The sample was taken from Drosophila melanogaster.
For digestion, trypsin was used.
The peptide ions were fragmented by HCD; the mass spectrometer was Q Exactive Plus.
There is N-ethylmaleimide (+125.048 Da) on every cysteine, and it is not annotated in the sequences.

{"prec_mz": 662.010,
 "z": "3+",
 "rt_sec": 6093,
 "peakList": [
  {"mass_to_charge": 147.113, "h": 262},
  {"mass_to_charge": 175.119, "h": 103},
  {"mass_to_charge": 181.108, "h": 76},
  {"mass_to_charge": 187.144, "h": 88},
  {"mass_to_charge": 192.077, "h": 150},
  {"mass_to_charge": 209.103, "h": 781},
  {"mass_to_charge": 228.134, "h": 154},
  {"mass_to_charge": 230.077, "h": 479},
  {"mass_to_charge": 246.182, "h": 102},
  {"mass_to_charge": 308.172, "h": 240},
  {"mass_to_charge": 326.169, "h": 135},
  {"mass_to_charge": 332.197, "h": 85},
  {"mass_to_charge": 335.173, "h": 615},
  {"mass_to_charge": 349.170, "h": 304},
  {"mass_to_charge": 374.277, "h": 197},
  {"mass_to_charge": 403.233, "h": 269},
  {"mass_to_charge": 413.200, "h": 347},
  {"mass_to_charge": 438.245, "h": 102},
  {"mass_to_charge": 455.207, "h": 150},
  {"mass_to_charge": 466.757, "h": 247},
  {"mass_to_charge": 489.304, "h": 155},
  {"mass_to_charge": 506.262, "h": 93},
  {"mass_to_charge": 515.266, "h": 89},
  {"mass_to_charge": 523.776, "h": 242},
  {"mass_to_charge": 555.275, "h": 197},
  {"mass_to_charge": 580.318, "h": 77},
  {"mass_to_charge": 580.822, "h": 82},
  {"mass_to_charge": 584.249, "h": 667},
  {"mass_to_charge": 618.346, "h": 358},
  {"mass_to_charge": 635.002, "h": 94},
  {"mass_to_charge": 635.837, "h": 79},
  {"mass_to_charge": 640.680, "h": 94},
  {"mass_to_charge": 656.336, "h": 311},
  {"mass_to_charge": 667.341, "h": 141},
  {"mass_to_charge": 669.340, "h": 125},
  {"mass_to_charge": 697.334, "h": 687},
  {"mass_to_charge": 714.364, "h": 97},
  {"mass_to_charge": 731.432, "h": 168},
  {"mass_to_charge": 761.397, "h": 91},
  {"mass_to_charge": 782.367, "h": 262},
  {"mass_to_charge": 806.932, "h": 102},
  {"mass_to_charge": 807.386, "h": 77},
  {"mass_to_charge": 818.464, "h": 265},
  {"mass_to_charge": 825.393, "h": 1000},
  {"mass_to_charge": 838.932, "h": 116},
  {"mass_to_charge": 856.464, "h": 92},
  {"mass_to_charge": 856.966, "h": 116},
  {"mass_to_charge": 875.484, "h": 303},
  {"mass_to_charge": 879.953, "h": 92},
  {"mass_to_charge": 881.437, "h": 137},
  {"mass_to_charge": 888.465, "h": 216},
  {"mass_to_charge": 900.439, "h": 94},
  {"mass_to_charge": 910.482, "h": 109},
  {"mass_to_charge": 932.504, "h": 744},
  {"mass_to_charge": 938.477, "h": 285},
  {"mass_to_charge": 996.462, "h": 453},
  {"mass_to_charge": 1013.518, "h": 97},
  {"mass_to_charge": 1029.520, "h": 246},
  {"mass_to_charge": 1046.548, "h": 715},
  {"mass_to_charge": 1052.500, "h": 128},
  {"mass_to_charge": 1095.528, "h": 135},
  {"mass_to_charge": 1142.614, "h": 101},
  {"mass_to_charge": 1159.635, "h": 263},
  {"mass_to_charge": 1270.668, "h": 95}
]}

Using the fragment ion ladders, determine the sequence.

The 3+ precursor ion, m/z 662.010, has neutral mass 1983.008 Da.

From a start of water plus a proton (19.018), the y ions read from the C-terminal end:
y1 147.113: +128.095 = K
y2 246.182: +99.069 = V
y3 374.277: +128.095 = K
y4 489.304: +115.027 = D
y5 618.346: +129.042 = E
y6 731.432: +113.086 = L/I
y7 818.464: +87.032 = S
y8 875.484: +57.020 = G
y9 932.504: +57.020 = G
y10 1046.548: +114.044 = N
y11 1159.635: +113.087 = L/I
Taking the last y ion from MH+ leaves 824.38 = an unresolved gap

b series, read from the N-terminus, beginning at a proton (1.007):
b2 209.103: +208.096 = a gap that could be A + H
b3 308.172: +99.069 = V
b4 455.207: +147.035 = M(+15.99)
b5 584.249: +129.042 = E
b6 697.334: +113.085 = L/I
b7 825.393: +128.059 = Q
b8 938.477: +113.084 = L/I

Result: {208.096}VM(+15.99)ELQLNGGSLEDKVK, incomplete where a mass is shown. I and L are not distinguished.

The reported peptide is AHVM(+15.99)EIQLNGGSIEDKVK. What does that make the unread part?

AH weighs 208.096, for the gap of 208.096.
Total: 1983.010 Da calculated, 1983.008 Da from the precursor.

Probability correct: 99%
Explained peaks:
- 147.113: y1
- 246.182: y2
- 374.277: y3
- 489.304: y4
- 618.346: y5
- 731.432: y6
- 818.464: y7
- 875.484: y8
- 438.245: y8(2+)
- 932.504: y9
- 466.757: y9(2+)
- 1046.548: y10
- 523.776: y10(2+)
- 1159.635: y11
- 580.318: y11(2+)
- 838.932: y15(2+)
- 888.465: y16(2+)
- 209.103: b2
- 308.172: b3
- 455.207: b4
- 584.249: b5
- 697.334: b6
- 349.170: b6(2+)
- 825.393: b7
- 413.200: b7(2+)
- 938.477: b8
- 555.275: b10(2+)
- 1029.520: y10-NH3
- 515.266: y10-NH3(2+)
- 1142.614: y11-NH3
- 1270.668: y12-NH3
- 635.837: y12-NH3(2+)
- 806.932: y15-CH4SO(2+)
- 856.464: y16-CH4SO(2+)
- 879.953: y16-NH3(2+)
- 761.397: b7-CH4SO
- 807.386: b7-H2O
- 181.108: a2
- 669.340: a6
- 910.482: a8
- 640.680: precursor-CH4SO(3+)
- 656.336: precursor-NH3(3+)
- 228.134: LN internal
- 580.822: y11(2+) 13C
- 856.966: y16-CH4SO(2+) 13C